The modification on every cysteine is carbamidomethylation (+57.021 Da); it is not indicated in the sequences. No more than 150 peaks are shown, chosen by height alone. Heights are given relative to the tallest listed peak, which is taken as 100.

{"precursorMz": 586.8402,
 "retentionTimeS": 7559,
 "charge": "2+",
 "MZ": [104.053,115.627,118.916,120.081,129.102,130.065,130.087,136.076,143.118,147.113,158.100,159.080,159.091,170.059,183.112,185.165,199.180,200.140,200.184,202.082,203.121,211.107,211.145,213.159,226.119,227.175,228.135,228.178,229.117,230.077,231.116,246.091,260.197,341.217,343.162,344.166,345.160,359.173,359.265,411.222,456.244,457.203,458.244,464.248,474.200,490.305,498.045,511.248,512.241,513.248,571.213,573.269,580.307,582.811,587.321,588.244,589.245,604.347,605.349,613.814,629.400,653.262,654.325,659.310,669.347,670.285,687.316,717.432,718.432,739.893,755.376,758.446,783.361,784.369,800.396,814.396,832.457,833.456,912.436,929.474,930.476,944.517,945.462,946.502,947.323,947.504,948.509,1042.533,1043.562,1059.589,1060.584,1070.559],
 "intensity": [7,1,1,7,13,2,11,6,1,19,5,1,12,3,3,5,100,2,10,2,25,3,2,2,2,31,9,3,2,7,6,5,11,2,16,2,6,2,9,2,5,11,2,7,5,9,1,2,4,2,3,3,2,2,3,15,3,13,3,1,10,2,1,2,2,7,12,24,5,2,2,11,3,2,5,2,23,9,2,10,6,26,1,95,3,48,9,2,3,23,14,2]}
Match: ILNDLNMVIK
Confidence: 99%
Precursor mass error: +2.0 ppm | Matched intensity: 76% | Bonds covered: 9 of 9 | From protein: Bile salt export pump (ABCB11, O95342) | Position in protein: 437-446 | Precursor neutral mass: 1171.666 Da
Annotation: M immonium = 104.05 | y1-18 = 129.10 | y1-17 = 130.09 | y1 = 147.11 | VI-28 internal = 185.17 | a2 = 199.18 | LN-28 internal = 200.14 | a2 iso1 = 200.18 | ND-28 internal = 202.08 | MV-28 internal = 203.12 | VI internal = 213.16 | b2 = 227.18 | LN internal = 228.14 | b2 iso1 = 228.18 | DL internal = 229.12 | ND internal = 230.08 | MV internal = 231.12 | NM internal = 246.09 | y2 = 260.20 | b3 = 341.22 | LND internal = 343.16 | LND internal iso1 = 344.17 | NMV internal = 345.16 | LNM internal = 359.17 | y3 = 359.27 | b4 = 456.24 | NDLN internal = 457.20 | LNMV internal = 458.24 | DLNM internal = 474.20 | y4 = 490.31 | y5 = 604.35 | y5 iso1 = 605.35 | y6 = 717.43 | y6 iso1 = 718.43 | y7 = 832.46 | y7 iso1 = 833.46 | y8-17 = 929.47 | y8-17 iso1 = 930.48 | y8 = 946.50 | y8 iso1 = 947.50 | y8 iso2 = 948.51 | y9 = 1059.59 | y9 iso1 = 1060.58

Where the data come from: The specimen is from Homo sapiens. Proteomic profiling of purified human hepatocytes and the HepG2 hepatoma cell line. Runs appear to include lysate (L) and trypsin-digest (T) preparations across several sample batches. Proteins were subjected to digestion with trypsin. Note that fragmentation was by HCD.